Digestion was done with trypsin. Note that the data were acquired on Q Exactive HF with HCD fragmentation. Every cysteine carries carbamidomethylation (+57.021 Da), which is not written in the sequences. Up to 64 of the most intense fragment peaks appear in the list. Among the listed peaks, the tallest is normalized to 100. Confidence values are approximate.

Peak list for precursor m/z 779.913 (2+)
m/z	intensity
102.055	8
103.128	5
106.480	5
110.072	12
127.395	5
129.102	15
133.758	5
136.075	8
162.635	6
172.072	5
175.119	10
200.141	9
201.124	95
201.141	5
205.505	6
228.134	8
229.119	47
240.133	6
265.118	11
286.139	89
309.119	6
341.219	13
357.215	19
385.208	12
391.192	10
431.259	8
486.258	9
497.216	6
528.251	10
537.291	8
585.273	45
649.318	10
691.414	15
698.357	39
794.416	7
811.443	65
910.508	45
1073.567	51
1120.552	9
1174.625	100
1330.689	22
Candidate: DIGVTYVILGHSER (prob. 0.99)
Formula: C69H111N19O22
Calculated mass: 1557.8151 Da
Matched intensity: 82%
Bond coverage: 11 of 13
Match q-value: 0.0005
Observed mass: 1557.811 Da
Order not shown by the fragments: D1-I2, S12-E13
Assignments: 102.055 is Imm-E, 110.072 is Imm-H, 136.075 is Imm-Y, 175.119 is y1, 201.124 is a2, 229.119 is b2, 265.118 is int. TY, 286.139 is b3, 357.215 is a4, 385.208 is b4, 391.192 is y3, 486.258 is b5, 528.251 is y4, 537.291 is y9^2, 585.273 is y5, 649.318 is b6, 698.357 is y6, 794.416 is y7-NH3, 811.443 is y7, 910.508 is y8, 1073.567 is y9, 1174.625 is y10